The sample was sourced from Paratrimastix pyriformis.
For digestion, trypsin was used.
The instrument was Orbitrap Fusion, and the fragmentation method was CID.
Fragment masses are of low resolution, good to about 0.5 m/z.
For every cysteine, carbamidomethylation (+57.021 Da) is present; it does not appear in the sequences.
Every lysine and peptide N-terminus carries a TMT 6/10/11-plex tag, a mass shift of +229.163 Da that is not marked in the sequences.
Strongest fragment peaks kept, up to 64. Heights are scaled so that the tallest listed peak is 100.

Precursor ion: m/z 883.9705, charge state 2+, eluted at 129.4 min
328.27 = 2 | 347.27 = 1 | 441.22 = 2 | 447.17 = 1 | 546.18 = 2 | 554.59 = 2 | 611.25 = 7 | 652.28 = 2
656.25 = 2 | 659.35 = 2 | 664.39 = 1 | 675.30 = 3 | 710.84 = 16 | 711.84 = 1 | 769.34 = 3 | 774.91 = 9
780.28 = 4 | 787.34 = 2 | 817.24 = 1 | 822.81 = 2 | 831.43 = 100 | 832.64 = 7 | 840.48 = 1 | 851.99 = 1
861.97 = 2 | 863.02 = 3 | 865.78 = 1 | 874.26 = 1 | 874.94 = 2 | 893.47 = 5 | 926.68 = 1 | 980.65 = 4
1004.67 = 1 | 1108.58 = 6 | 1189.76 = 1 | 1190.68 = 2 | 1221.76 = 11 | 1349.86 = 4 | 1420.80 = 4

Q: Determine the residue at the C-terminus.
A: That is serine (S).

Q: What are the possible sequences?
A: YCVQLSQIQAQIS
Assignment confidence: 0.99

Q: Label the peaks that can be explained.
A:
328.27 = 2 [?] | 347.27 = 1 [?] | 441.22 = 2 [?] | 447.17 = 1 [?] | 546.18 = 2 [y5] | 554.59 = 2 [?] | 611.25 = 7 [?] | 652.28 = 2 [?]
656.25 = 2 [?] | 659.35 = 2 [?] | 664.39 = 1 [?] | 675.30 = 3 [?] | 710.84 = 16 [?] | 711.84 = 1 [?] | 769.34 = 3 [y7-H2O] | 774.91 = 9 [?]
780.28 = 4 [b4] | 787.34 = 2 [?] | 817.24 = 1 [?] | 822.81 = 2 [?] | 831.43 = 100 [?] | 832.64 = 7 [?] | 840.48 = 1 [?] | 851.99 = 1 [?]
861.97 = 2 [?] | 863.02 = 3 [?] | 865.78 = 1 [?] | 874.26 = 1 [?] | 874.94 = 2 [p-H2O++] | 893.47 = 5 [b5] | 926.68 = 1 [?] | 980.65 = 4 [b6]
1004.67 = 1 [?] | 1108.58 = 6 [b7] | 1189.76 = 1 [?] | 1190.68 = 2 [?] | 1221.76 = 11 [b8] | 1349.86 = 4 [b9] | 1420.80 = 4 [b10]